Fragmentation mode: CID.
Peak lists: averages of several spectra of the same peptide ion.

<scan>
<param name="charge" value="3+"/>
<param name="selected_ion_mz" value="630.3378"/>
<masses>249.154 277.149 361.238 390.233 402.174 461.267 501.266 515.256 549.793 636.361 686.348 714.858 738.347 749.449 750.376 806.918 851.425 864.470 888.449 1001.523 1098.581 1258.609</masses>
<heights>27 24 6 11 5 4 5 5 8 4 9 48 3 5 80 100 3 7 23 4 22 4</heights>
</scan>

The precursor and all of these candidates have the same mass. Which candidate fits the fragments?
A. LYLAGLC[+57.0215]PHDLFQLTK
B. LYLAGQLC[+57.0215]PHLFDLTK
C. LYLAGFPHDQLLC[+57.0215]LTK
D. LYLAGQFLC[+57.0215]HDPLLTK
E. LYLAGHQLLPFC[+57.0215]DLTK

A

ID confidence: very strong, 99%
Peaks accounted for:
249.154: a2
277.149: b2
361.238: y3
390.233: b3
402.174: int AGLC[+57.0215]
461.267: b4
501.266: y8^2+
549.793: y9^2+
636.361: y5
686.348: y11^2+
714.858: y12^2+
738.347: int PHDLFQ
749.449: y6
750.376: y13^2+
806.918: y14^2+
864.470: y7
888.449: b8
1001.523: y8
1098.581: y9
1258.609: y10